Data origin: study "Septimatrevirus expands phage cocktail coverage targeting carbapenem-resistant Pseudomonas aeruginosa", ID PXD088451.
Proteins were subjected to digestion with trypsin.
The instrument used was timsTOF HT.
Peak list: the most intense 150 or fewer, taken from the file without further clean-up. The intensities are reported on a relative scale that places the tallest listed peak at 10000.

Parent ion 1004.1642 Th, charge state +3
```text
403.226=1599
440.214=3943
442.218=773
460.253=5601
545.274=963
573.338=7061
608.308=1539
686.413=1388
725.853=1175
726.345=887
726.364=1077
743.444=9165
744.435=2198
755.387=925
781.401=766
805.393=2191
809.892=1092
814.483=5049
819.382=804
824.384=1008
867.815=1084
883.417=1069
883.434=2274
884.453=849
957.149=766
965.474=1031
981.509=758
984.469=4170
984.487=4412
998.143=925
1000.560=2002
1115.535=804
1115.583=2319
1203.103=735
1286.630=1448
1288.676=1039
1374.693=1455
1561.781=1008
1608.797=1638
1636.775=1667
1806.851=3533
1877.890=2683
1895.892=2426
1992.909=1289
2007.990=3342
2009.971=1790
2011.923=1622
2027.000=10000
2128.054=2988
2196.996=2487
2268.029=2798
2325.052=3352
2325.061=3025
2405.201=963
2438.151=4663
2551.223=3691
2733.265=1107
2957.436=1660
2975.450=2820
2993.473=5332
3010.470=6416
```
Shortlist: {"DPNLPAFQTPPSQGWSTADWAGIIGDIR": 0.99}
Modifications: none | Molecular formula: C136H200N36O42 | Calculated monoisotopic mass: 3009.4621 Da | Mass error: +2.9 ppm | Intensity explained: 68% | Cleavages seen: 15 of 27 | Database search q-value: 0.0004 | Source protein: Capsid and scaffold protein (A0A6M4B771) | Observed mass: 3009.471 Da | Specificity: one end was not made by the enzyme | Order not shown by the fragments: D1-L4, P5-A6, P11-W15, S16-A18, D26-R28
Fragment matches:
y19: 2027.000
y7: 743.444
y5: 573.338
prec: 3010.470
y4: 460.253
y8: 814.483
b23: 2438.151
b9: 984.487
b4: 440.214
b24: 2551.223
b17-H2O: 1806.851
b22: 2325.061
y20: 2128.054
b21: 2268.029
b18-H2O: 1877.890
b20: 2196.996
b18: 1895.892
y10: 1115.583
b8: 883.434
y9: 1000.560
y19-NH3: 2009.971
b15: 1636.775
y3: 403.226
b6: 608.308
y13: 1374.693
y6: 686.413
b19-H2O: 1992.909
y18(2+): 965.474
internal PAFQT: 545.274
b7: 755.387
prec-H2O(3+): 998.143